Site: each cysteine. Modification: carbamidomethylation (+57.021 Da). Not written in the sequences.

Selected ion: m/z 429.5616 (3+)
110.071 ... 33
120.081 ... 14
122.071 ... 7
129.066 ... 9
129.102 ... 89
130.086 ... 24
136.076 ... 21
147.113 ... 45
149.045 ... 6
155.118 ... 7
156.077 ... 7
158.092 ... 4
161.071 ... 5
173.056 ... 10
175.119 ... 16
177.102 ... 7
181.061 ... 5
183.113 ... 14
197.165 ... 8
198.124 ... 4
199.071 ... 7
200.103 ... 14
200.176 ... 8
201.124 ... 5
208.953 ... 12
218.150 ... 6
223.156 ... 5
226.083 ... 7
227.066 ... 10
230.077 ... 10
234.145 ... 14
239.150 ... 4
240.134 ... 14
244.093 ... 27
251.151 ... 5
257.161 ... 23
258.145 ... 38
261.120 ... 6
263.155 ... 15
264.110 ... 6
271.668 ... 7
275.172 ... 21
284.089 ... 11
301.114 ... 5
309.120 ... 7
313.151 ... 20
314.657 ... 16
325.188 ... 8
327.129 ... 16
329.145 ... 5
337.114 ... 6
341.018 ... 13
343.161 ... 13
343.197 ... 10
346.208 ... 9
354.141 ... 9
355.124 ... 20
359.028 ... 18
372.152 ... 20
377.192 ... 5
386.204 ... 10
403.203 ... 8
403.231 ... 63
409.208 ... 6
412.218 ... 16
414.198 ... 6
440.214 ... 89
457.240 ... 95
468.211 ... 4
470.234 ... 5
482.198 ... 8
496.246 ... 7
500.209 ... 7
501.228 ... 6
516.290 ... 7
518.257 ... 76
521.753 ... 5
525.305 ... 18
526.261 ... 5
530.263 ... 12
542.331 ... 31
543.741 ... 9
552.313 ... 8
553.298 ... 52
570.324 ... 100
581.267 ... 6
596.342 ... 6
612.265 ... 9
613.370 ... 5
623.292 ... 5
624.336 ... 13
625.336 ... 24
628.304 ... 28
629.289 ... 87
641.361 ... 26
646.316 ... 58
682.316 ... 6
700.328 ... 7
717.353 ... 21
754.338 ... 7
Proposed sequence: KVDNLAQDGAQK
Chance of being right: 99%
Also possible: n/a
PTMs: none; Calculated monoisotopic mass: 1285.6626 Da; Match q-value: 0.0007; Observed mass: 1285.663 Da; Stretches of unproven order: K1-D3
Peaks accounted for:
m/z 147.113: y1
m/z 275.172: y2
m/z 346.208: y3
m/z 403.231: y4
m/z 518.257: y5
m/z 646.316: y6
m/z 717.353: y7
m/z 343.197: b3
m/z 457.240: b4
m/z 570.324: b5
m/z 641.361: b6
m/z 129.102: y1-H2O
m/z 130.086: y1-NH3
m/z 257.161: y2-H2O
m/z 258.145: y2-NH3
m/z 386.204: y4-NH3
m/z 501.228: y5-NH3
m/z 628.304: y6-H2O
m/z 629.289: y6-NH3
m/z 314.657: y6-H2O^2+
m/z 700.328: y7-NH3
m/z 325.188: b3-H2O
m/z 440.214: b4-NH3
m/z 552.313: b5-H2O
m/z 553.298: b5-NH3
m/z 624.336: b6-NH3
m/z 200.176: a2
m/z 542.331: a5
m/z 613.370: a6
m/z 129.066: GA internal
m/z 173.056: DG internal
m/z 200.103: AQ internal
m/z 230.077: DN internal
m/z 244.093: QD internal
m/z 301.114: QDG internal
m/z 329.145: VDN internal
m/z 343.161: DNL internal
m/z 372.152: AQDG internal
m/z 414.198: DNLA internal

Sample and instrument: Proteolytic enzyme: trypsin. Precursors were fragmented using HCD; instrument: Orbitrap Exploris 480.